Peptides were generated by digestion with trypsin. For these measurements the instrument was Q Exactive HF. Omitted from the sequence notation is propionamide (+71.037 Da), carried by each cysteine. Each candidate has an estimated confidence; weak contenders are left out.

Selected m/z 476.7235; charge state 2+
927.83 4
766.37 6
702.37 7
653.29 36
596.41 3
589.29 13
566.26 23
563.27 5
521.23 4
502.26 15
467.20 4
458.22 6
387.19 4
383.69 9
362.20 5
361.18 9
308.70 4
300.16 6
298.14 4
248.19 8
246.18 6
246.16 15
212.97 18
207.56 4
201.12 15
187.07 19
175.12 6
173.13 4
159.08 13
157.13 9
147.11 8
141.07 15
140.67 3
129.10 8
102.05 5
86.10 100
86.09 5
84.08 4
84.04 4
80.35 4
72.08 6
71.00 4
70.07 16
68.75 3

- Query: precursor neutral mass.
  It is 951.432 Da, since (m/z − 1.00728) × 2 gives that value.

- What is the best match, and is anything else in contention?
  {"ADLSGM(+15.99)SGAK": "firm"}

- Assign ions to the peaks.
  y1 = 147.11; y4 = 362.20; y6 = 566.26; y7 = 653.29; y8 = 766.37; y8^2 = 383.69; b2 = 187.07; b3 = 300.16; b4 = 387.19; y1-18 = 129.10; y2-17 = 201.12; y6-64 = 502.26; y7-64 = 589.29; y8-64 = 702.37; a2 = 159.08; immonium K-17 = 84.08; immonium L/I = 86.10

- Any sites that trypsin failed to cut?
  Count: 0.

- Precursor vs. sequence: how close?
  -0.7 ppm, based on a calculated m/z of 476.7238.